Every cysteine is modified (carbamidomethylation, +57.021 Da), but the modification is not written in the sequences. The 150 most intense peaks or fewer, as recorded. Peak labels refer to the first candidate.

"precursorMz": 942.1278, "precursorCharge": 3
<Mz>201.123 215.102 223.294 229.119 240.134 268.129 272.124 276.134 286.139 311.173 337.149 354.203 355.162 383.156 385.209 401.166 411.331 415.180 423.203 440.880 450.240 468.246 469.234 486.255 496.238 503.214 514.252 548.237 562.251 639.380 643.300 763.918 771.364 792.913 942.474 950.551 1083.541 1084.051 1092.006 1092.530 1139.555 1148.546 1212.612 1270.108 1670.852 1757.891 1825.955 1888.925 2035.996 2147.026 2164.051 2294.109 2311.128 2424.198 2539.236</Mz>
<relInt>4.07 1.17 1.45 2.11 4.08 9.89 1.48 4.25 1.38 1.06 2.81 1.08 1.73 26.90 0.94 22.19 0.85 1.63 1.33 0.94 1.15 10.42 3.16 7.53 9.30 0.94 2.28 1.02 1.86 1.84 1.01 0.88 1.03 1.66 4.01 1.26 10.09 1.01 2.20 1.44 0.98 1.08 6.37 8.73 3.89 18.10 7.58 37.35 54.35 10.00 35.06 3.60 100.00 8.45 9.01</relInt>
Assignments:
950.551: y8
1670.852: y15
1757.891: y16 +S
1888.925: y17 +M
2035.996: y18 +F
2164.051: y19 +Q
2311.128: y20 +F
2424.198: y21 +I
1212.612: y21++
2539.236: y22 +D
1270.108: y22++
286.139: b3 +EGV
401.166: b4 +D
514.252: b5 +I
2147.026: y19-NH3
2294.109: y20-NH3
268.129: b3-H2O
383.156: b4-H2O
496.238: b5-H2O
643.300: b6-H2O
771.364: b7-H2O
486.255: a5
201.123: int DI-CO
215.102: int VD
229.119: int DI
272.124: int GVD
276.134: int FQ
385.209: int GVDI
423.203: int FQF
Sequences that fit:
#1 EGVDIFQFMSSSSSSERPTQHIARK (high, 90%)
Modifications: none | Error: +0.2 ppm | From protein: Ornithine cyclodeaminase (NVIE_014030, A0A060HJE4) | Neutral mass: 2823.362 Da | Order not shown by the fragments: E1-V3, S11-R17, P18-K25

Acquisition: This sample is of Nitrososphaera viennensis EN76 origin. Sample details: strain: EN76; material: cells; treatment: copper limitation (TETA chelator); time: 13 days; extract: TRIzol protein extract. Digest: trypsin. The instrument used was Q Exactive Plus. Fragments with a clear isotope pattern were recalculated as singly charged ions.